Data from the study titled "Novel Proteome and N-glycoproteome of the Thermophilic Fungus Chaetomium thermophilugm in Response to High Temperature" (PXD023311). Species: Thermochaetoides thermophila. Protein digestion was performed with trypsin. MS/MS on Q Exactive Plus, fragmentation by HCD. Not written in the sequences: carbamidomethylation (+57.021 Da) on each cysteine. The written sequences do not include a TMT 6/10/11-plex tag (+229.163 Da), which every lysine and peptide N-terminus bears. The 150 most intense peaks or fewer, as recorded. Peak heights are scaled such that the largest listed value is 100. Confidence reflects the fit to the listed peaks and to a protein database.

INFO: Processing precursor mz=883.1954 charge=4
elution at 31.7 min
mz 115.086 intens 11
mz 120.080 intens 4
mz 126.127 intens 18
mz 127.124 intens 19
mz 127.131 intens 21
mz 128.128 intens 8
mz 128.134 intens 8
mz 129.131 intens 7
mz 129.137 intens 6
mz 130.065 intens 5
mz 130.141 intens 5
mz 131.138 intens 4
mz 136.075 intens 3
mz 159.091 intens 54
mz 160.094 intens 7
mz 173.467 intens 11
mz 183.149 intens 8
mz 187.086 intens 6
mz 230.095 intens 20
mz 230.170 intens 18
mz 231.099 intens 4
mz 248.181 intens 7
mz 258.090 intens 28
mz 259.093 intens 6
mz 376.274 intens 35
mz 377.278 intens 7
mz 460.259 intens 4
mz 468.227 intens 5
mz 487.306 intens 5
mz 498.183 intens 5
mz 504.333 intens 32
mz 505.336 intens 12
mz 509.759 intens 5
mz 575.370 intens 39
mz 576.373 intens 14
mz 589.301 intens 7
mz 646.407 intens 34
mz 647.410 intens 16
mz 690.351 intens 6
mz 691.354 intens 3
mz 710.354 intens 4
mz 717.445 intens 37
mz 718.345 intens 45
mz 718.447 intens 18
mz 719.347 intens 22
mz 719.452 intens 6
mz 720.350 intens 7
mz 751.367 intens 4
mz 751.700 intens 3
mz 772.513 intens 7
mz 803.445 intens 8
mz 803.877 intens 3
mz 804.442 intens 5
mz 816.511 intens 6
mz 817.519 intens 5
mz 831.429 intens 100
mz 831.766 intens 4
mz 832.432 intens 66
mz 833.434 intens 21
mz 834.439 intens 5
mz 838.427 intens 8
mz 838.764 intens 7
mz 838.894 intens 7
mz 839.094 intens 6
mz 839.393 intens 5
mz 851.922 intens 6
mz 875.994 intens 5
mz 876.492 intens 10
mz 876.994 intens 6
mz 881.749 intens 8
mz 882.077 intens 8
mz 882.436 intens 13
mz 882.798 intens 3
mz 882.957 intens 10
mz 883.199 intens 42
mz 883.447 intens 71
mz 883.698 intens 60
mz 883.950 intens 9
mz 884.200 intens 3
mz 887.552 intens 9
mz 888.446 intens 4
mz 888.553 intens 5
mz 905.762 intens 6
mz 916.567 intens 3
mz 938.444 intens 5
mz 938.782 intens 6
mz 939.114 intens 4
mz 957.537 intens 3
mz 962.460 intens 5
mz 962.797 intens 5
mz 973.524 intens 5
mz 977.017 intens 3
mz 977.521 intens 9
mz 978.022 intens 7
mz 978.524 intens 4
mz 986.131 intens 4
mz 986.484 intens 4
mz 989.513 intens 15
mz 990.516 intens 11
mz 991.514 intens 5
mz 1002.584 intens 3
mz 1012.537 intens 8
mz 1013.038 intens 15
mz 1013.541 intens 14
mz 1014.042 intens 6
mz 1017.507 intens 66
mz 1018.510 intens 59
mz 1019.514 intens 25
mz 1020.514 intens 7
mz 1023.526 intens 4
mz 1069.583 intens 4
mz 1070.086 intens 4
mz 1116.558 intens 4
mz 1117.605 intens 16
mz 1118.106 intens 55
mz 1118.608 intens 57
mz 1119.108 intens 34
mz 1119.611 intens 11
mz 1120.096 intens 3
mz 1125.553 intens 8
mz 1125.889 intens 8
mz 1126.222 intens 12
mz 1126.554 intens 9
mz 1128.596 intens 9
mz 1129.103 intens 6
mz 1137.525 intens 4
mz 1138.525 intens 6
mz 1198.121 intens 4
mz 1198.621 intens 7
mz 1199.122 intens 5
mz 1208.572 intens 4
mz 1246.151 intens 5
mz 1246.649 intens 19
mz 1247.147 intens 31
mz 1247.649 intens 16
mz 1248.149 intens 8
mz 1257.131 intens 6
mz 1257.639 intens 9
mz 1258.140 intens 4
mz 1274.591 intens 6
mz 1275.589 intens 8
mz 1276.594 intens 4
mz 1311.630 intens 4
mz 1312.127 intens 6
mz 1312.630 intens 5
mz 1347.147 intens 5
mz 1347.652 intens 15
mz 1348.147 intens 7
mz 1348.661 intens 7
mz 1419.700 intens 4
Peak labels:
376.274: y1 +K
504.333: y2 +Q
575.370: y3 +A
646.407: y4 +A
717.445: y5 +A
816.511: y6 +V
887.552: y7 +A
1002.584: y8 +D
875.994: y12^2
1023.526: y15^2 +ASD(+21.98)
1128.596: y17^2 +PI
1257.131: y19^2 +PC
838.427: y19^3
460.259: b2 +TE
589.301: b3 +E
718.345: b4 +E
831.429: b5 +L
1017.507: b6 +W
1274.591: b8 +PC
487.306: y2-NH3
690.351: a4
989.513: a6
883.199: precursor^4
230.095: PC-CO internal
231.099: EE-CO internal
258.090: PC internal
259.093: EE internal
468.227: PCPI internal
120.080: immonium F
159.091: immonium W
230.170: cleaved tag
126.127: reporter
127.124: reporter
127.131: reporter
128.128: reporter
128.134: reporter
129.131: reporter
129.137: reporter
130.141: reporter
131.138: reporter
160.094: immonium W iso1
377.278: y1 iso1
505.336: y2 iso1
576.373: y3 iso1
647.410: y4 iso1
691.354: a4 iso1
718.447: y5 iso1
719.347: b4 iso1
719.452: y5 iso2
720.350: b4 iso2
817.519: y6 iso1
832.432: b5 iso1
833.434: b5 iso2
834.439: b5 iso3
838.764: y19^3 iso1
839.094: y19^3 iso2
883.447: precursor^4 iso1
883.698: precursor^4 iso2
883.950: precursor^4 iso3
888.553: y7 iso1
990.516: a6 iso1
991.514: a6 iso2
1018.510: b6 iso1
1019.514: b6 iso2
1020.514: b6 iso3
1129.103: y17^2 iso1
1257.639: y19^2 iso1
1258.140: y19^2 iso2
1275.589: b8 iso1
1276.594: b8 iso2
Best candidate: TEEELWPCPIASDKDFEDAVAAAQK with a sodium ion in place of a proton (+21.982 Da); the site is not settled
Est. probability: 0.90
Taxon: Chaetomium thermophilum | Neutral mass: 3528.752 Da